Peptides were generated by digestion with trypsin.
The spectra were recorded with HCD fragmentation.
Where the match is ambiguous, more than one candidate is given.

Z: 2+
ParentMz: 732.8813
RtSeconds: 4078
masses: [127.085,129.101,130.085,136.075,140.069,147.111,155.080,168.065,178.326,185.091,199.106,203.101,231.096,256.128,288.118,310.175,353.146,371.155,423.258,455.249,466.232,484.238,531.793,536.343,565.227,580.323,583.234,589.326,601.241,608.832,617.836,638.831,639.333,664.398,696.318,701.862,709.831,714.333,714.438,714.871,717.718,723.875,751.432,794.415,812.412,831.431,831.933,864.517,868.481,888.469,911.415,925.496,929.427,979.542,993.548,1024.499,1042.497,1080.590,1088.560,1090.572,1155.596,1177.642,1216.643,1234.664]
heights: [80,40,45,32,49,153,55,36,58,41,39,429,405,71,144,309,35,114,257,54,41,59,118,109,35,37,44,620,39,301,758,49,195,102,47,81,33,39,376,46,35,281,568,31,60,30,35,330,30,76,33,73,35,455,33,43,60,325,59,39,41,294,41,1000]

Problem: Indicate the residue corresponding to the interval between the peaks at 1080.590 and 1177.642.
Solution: Observed difference: 97.052. Matching residue: proline (P). Residue mass: 97.053.

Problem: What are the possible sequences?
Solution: {"TEGPTDLSQILYK": 0.99}

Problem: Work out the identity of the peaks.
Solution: 127.085 = internal GP-CO | 129.101 = y1-H2O+ | 130.085 = y1-NH3+ | 136.075 = imm. Y | 147.111 = y1+ | 155.080 = internal GP | 199.106 = internal PT | 203.101 = a2+ | 231.096 = b2+ | 256.128 = internal GPT | 288.118 = b3+ | 310.175 = y2+ | 371.155 = internal GPTD | 423.258 = y3+ | 531.793 = y9-H2O++ | 536.343 = y4+ | 580.323 = y10-H2O++ | 583.234 = b6-H2O+ | 589.326 = y10++ | 601.241 = b6+ | 608.832 = y11-H2O++ | 617.836 = y11++ | 664.398 = y5+ | 696.318 = b7-H2O+ | 714.333 = b7+ | 723.875 = parent-H2O++ | 751.432 = y6+ | 864.517 = y7+ | 911.415 = b9-H2O+ | 929.427 = b9+ | 979.542 = y8+ | 1024.499 = b10-H2O+ | 1042.497 = b10+ | 1080.590 = y9+ | 1155.596 = b11+ | 1177.642 = y10+ | 1216.643 = y11-H2O+ | 1234.664 = y11+